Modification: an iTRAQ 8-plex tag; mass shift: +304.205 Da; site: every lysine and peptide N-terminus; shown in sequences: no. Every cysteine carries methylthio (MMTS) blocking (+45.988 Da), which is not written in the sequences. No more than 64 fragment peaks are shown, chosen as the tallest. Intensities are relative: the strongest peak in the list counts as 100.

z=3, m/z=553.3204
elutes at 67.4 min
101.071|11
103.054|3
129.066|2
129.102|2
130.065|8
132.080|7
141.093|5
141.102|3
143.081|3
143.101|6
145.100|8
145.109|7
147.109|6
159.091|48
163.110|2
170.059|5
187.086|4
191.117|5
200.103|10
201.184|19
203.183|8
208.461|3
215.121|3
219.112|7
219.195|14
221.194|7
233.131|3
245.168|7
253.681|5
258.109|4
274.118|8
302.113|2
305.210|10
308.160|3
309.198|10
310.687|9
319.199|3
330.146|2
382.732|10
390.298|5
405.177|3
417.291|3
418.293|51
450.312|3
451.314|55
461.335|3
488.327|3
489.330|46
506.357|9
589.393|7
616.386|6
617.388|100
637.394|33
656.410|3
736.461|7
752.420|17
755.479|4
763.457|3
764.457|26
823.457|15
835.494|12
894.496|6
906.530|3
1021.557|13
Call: LAQFAADWK (prob. 99%)
Precursor error: -3.3 ppm; Explained intensity: 73%
Annotation: 101.071 immonium Q; 143.081 int AA; 159.091 immonium W; 191.117 int FA-CO; 200.103 int AQ; 219.112 int FA; 258.109 int AAD; 274.118 int DW-CO; 302.113 int DW; 305.210 intact tag; 310.687 y2-NH3^2+; 319.199 y2^2+; 390.298 a1; 405.177 int FAAD; 418.293 b1; 451.314 y1; 461.335 a2; 489.330 b2; 589.393 a3; 617.388 b3; 637.394 y2; 736.461 a4; 752.420 y3; 764.457 b4; 823.457 y4; 835.494 b5; 894.496 y5; 906.530 b6; 1021.557 b7

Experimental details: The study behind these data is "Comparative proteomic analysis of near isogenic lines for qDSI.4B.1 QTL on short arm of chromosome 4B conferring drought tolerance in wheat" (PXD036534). Taxonomy: Triticum aestivum. Sample conditions: strain: near-isogenic line pair qDSI.4B.1-8; material: flag leaf; time: 7 days after anthesis; fraction: 8. Proteins were proteolysed with trypsin. Source instrument: Q Exactive HF.